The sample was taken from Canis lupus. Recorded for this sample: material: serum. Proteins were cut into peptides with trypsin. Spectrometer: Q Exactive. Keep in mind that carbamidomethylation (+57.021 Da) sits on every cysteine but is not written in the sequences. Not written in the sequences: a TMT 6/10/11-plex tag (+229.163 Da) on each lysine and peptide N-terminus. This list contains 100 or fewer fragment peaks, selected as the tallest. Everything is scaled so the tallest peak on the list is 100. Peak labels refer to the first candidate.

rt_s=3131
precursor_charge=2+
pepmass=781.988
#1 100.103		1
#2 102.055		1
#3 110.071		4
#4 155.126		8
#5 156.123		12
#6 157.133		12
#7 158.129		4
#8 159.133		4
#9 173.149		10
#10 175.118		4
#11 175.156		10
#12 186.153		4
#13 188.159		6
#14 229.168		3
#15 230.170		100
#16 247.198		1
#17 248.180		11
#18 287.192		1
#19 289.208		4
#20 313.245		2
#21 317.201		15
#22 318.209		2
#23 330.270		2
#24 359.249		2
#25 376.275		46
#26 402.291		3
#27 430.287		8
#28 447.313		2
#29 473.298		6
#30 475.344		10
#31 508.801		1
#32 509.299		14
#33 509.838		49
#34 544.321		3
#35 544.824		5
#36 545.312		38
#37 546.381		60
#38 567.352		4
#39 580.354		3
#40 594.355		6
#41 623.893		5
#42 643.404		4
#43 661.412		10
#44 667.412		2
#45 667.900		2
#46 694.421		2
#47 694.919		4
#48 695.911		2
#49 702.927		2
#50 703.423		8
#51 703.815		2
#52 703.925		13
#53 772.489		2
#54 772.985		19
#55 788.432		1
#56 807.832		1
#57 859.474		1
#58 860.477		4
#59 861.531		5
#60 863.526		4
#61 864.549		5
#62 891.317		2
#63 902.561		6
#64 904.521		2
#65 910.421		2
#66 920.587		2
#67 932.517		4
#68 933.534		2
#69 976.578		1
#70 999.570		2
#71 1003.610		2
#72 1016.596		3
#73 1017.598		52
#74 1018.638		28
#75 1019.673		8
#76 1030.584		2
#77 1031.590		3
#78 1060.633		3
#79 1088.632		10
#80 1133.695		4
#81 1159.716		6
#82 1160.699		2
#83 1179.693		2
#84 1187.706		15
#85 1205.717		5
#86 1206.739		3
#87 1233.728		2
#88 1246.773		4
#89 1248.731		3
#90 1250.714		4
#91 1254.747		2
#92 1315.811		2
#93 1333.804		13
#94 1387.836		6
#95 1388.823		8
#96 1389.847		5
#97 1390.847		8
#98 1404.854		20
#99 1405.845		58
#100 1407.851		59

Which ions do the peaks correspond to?
376.28 [y(1) +K], 475.34 [y(2) +V], 546.38 [y(3) +A], 661.41 [y(4) +D], 509.84 [y(5)^2+ +K], 1133.70 [y(6) +D], 567.35 [y(6)^2+], 1246.77 [y(7) +L], 623.89 [y(7)^2+], 317.20 [b(1) +S], 430.29 [b(2) +L], 545.31 [b(3) +D], 902.56 [b(4) +K], 1017.60 [b(5) +D], 509.30 [b(5)^2+], 1088.63 [b(6) +A], 544.82 [b(6)^2+], 1187.71 [b(7) +V], 594.36 [b(7)^2+], 359.25 [y(1)-NH3], 643.40 [y(4)-H2O], 289.21 [a(1)], 402.29 [a(2)], 1060.63 [a(6)], 772.99 [parent-H2O^2+], 230.17 [tag ion]

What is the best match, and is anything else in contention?
#1 SLDKDAVK (confidence 99%)

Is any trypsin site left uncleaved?
Uncut after K4; total 1.

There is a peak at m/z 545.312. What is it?
For m/z 545.312, the assignment is b(3): the first 3 residues (SLD), charge 1+.

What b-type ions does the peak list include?
b1, b2, b3, b4, b5, b6 and b7.